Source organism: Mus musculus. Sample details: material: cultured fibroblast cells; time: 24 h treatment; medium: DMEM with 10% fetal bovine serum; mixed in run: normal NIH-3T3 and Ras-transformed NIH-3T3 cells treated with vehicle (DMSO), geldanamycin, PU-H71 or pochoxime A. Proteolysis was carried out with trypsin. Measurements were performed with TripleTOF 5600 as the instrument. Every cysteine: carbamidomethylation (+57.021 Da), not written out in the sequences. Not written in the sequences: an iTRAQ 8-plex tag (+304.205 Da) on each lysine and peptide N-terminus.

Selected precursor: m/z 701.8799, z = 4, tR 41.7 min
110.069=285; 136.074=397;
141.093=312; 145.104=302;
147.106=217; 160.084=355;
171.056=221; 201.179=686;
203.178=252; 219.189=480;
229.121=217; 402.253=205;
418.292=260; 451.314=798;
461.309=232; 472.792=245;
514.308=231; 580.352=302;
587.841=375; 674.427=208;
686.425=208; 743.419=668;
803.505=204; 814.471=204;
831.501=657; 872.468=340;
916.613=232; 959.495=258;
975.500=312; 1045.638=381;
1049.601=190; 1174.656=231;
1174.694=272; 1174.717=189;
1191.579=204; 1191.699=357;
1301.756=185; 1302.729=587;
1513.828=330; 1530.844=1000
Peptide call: RIQEITEQLDITTSEYEK
Estimated confidence: 99%
Other contenders: none close
Modifications: only the fixed ones
Chemical formula: C108[13C]14H202N30[15N]2O42
Monoisotopic mass: 2803.5065 Da
Share of listed intensity explained: 55%
Bond coverage: 12 of 17
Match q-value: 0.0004
From protein: 60 kDa heat shock protein, mitochondrial (Hspd1, P63038)
Observed mass: 2803.490 Da
Peak identities:
136.074 → Y immonium
451.314 → y(1)
461.309 → b(1)
472.792 → b(5)++
514.308 → b(6)-H2O++
580.352 → y(2)
587.841 → b(7)++
743.419 → y(3)
803.505 → a(4)
814.471 → b(4)-NH3
831.501 → b(4)
872.468 → y(4)
959.495 → y(5)
1045.638 → b(6)
1174.656 → b(7)
1302.729 → b(8)
1513.828 → b(10)-NH3
1530.844 → b(10)